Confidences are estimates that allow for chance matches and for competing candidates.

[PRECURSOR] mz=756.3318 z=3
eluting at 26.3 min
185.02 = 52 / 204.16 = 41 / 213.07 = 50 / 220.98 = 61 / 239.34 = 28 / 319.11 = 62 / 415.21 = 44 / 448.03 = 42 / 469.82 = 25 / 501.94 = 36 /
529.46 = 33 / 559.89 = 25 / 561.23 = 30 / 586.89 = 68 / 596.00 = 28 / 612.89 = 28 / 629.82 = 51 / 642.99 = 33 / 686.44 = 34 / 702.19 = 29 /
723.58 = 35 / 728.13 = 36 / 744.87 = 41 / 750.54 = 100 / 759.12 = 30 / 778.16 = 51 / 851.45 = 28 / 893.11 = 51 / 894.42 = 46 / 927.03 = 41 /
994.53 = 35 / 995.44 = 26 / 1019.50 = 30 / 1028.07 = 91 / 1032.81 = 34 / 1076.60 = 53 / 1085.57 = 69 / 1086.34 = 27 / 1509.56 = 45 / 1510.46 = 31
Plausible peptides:
1. PDSDSQKPTTDTTDSGSVEDGK	very strong, 99%
Elemental formula: C89H143N25O44
Theoretical neutral mass: 2265.9721 Da
Precursor mass error: +0.7 ppm
Matched intensity: 60%
Cleavages seen: 13 of 21
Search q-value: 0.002
Protein: Uncharacterized protein (HMPREF0389_01339, D6GTA1)
Position in protein: 51-72
Ion assignments:
750.54: p-H2O^3+
1028.07: y20^2+
1085.57: y21^2+
586.89: b11^2+
319.11: y3
185.02: a2
778.16: y8
893.11: y9
213.07: b2
1509.56: y15
415.21: b4
448.03: y4
927.03: y18^2+
204.16: y2
501.94: b5
994.53: y10
1032.81: b20^2+
529.46: b10^2+
1510.46: y15 isotope
995.44: y10 isotope
469.82: b9-H2O^2+

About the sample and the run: The sample was obtained from Filifactor alocis. The study compares the whole proteomes of a Filifactor alocis reference strain and nine clinical oral isolates by label-free quantification, in triplicate cultures per strain. Strains carrying the RTX toxin gene ftxA are compared with strains lacking it. Recorded for this sample: material: cells; medium: fastidious anaerobe agar; time: 3 days; extract: tryptic digest (PreOmics iST). The peptides come from proteins digested with trypsin. Mass spectrometer: Orbitrap Fusion. Fragmentation method: HCD. Fragment m/z values are accurate only to about 0.5.